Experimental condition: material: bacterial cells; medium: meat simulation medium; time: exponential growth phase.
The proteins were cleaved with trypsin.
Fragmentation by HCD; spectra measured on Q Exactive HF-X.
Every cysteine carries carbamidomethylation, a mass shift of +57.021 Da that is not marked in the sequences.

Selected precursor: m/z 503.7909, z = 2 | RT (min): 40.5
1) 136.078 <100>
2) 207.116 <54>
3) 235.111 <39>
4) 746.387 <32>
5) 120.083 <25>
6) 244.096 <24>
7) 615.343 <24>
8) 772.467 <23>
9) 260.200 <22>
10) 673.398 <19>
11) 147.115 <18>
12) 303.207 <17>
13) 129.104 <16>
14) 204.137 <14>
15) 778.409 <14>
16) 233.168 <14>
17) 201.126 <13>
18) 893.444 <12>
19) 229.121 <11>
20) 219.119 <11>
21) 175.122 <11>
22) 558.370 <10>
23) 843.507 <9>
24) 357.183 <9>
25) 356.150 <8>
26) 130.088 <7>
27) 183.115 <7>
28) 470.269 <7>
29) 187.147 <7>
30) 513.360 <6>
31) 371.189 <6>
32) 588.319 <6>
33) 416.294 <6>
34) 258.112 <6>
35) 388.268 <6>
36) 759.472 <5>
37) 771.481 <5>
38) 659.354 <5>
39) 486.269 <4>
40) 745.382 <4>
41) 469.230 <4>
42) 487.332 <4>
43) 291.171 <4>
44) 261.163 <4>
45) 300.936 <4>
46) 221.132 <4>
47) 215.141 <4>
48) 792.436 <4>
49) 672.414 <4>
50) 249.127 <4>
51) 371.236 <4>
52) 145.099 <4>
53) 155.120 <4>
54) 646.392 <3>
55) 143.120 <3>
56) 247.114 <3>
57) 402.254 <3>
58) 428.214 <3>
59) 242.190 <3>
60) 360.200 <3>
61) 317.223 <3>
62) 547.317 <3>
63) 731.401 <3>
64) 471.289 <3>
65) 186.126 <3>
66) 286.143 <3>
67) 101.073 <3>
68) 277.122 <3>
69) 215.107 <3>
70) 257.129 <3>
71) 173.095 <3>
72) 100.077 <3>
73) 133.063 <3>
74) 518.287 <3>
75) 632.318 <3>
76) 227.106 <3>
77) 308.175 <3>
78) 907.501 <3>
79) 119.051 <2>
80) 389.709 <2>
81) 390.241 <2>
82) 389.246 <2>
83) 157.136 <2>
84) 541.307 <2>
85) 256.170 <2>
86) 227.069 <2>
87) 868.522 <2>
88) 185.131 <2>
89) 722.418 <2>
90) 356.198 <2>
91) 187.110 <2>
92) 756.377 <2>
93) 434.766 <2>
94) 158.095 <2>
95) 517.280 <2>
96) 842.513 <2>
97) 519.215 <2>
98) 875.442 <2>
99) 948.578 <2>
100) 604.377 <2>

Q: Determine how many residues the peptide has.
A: The peptide has 10 residues.

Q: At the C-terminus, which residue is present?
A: Lysine, written K.

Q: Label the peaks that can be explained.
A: 129.104 = y1-H2O, 130.088 = y1-NH3, 136.078 = Imm-Y, 147.115 = y1, 157.136 = internal AI-CO, 185.131 = internal AI, 186.126 = y2-H2O, 187.110 = y2-NH3, 204.137 = y2, 207.116 = a2, 215.107 = internal VN(+0.98), 235.111 = b2, 256.170 = internal AAI, 258.112 = internal N(+0.98)AA, 286.143 = internal AVN(+0.98), 303.207 = y3, 357.183 = internal AVN(+0.98)A, 416.294 = y4, 487.332 = y5, 558.370 = y6, 673.398 = y7, 772.467 = y8, 843.507 = y9

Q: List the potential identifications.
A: YAVN(+0.98)AAIVGK
Confidence: 99%